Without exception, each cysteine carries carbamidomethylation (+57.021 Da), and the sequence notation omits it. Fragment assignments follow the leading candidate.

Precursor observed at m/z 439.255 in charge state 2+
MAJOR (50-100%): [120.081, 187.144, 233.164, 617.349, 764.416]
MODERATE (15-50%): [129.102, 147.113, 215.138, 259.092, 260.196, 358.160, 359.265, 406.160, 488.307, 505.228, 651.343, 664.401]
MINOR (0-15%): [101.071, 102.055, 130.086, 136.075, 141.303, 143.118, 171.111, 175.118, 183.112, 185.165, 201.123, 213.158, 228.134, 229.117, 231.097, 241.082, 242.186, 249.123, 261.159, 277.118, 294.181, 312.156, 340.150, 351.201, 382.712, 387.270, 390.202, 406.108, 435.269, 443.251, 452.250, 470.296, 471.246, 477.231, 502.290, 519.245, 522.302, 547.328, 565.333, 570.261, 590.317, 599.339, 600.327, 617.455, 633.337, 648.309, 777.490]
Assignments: 147.113 = y1, 260.196 = y2, 359.265 = y3, 488.307 = y4, 617.349 = y5, 764.416 = y6, 382.712 = y6^2, 261.159 = b2, 390.202 = b3, 519.245 = b4, 129.102 = y1-18, 130.086 = y1-17, 242.186 = y2-18, 470.296 = y4-18, 599.339 = y5-18, 600.327 = y5-17, 233.164 = a2, 185.165 = internal-VL-28, 201.123 = internal-EV-28, 213.158 = internal-VL, 229.117 = internal-EV, 231.097 = internal-EE-28, 241.082 = internal-EE-18, 249.123 = internal-FE-28, 259.092 = internal-EE, 277.118 = internal-FE, 340.150 = internal-EEV-18, 358.160 = internal-EEV, 406.160 = internal-FEE, 471.246 = internal-EEVL, 505.228 = internal-FEEV, 102.055 = imm(E), 120.081 = imm(F)
First choice: LFEEVLK (leaning, 75%) / IFEEVLK (doubtful, 20%)
I/L variants: identical fragment masses.
Precursor neutral mass: 876.495 Da

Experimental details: The sample was obtained from Marchantia polymorpha. Sample details: run type: fraction series; material: thallus with rhizoids; pooled conditions: Tak-1, Tak-2, Mpfer-1, Mpmri-1; extract: strong cation exchange fractionation; fraction: SCX fraction 7. Digestion was done with trypsin. Acquired on Q Exactive Plus with HCD.